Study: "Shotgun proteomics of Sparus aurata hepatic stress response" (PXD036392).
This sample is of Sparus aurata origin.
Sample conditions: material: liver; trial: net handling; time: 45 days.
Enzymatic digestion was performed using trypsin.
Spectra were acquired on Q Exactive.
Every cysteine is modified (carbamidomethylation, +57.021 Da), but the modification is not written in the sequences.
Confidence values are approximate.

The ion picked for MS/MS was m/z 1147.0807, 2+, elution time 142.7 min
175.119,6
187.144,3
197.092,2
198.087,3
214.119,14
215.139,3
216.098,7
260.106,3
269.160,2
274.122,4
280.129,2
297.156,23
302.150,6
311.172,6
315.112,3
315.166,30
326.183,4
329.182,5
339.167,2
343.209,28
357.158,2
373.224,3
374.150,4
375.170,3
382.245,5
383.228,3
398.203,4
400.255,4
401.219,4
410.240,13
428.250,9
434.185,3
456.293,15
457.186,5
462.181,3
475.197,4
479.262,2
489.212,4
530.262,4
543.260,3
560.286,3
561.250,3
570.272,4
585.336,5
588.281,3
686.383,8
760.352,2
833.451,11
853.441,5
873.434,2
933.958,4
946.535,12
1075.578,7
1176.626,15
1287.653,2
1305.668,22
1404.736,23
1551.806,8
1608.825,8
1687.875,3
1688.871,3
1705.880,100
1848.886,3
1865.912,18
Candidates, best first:
1. VNTLCPGFVQ[Deamidated]TELFTEIPAR [near certain]
Cleavages seen: 17 of 19
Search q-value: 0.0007
Source protein: 15-hydroxyprostaglandin dehydrogenase [NAD(+)] (zgc:56585, A0A671YDM0)
Species: Sparus aurata
Measured neutral mass: 2292.147 Da
Order taken from the database: V1-N2, P18-A19
Labelled peaks:
175.119 y1
187.144 internal TL-CO
197.092 b2-NH3
198.087 internal NT-H2O
214.119 b2
215.139 internal TL
216.098 internal NT
274.122 internal LC
297.156 b3-H2O
302.150 internal PGF
311.172 internal NTL-H2O
315.112 internal CPG
315.166 b3
326.183 y3-NH3
329.182 internal NTL
343.209 y3
357.158 internal TLC-H2O
375.170 internal TLC
400.255 a4
401.219 internal PGFV
410.240 b4-H2O
428.250 b4
456.293 y4
462.181 internal CPGF
489.212 internal NTLC
530.262 internal PGFVQ[Deamidated]
560.286 a5
570.272 b5-H2O
585.336 y5
588.281 b5
686.383 y6
833.451 y7
853.441 y15++
946.535 y8
1075.578 y9
1176.626 y10
1287.653 y11-H2O
1305.668 y11
1404.736 y12
1551.806 y13
1608.825 y14
1687.875 y15-H2O
1688.871 y15-H2O M+1
1705.880 y15
1848.886 y16-NH3
1865.912 y16